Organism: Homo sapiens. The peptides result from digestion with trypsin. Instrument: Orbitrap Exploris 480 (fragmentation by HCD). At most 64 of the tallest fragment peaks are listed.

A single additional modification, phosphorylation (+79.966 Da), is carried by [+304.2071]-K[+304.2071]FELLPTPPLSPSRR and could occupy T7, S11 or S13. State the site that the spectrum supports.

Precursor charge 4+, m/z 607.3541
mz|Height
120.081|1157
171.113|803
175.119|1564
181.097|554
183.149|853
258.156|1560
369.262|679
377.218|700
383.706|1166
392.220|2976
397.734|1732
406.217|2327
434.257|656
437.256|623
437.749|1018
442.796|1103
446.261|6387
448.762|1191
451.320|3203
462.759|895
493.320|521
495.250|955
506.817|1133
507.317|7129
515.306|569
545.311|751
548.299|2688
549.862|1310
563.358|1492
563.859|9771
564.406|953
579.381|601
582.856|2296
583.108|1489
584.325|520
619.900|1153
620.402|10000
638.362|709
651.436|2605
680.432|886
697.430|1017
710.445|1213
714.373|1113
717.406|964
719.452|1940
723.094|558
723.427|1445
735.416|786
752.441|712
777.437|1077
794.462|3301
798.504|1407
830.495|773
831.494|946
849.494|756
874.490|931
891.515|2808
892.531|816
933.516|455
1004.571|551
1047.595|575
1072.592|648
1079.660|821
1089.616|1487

Modified at S11: [+304.2071]-K[+304.2071]FELLPTPPLS[+79.9663]PSRR. The observation of y4^2 at 258.156 and y4 at 515.306 is consistent with S11 and inconsistent with S13. A modification at S11 accounts for y8^2 at 495.250 and b7^2 at 719.452, whereas one at T7 does not.

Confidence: 98%
Peak identities:
620.402 → b5^2
563.859 → b4^2
507.317 → b3^2
446.261 → y8-H3PO4^2
794.462 → y7-H3PO4
891.515 → y8-H3PO4
582.856 → prec-H3PO4^4
719.452 → b7^2
397.734 → y7-H3PO4^2
175.119 → y1
258.156 → y4^2
583.108 → prec-H3PO4^4 isotope
1089.616 → y10-H3PO4
710.445 → b7-H2O^2
120.081 → Imm-F
442.796 → b2^2
495.250 → y8^2
545.311 → y10-H3PO4^2
369.262 → b1^2
515.306 → y4
584.325 → y5-H3PO4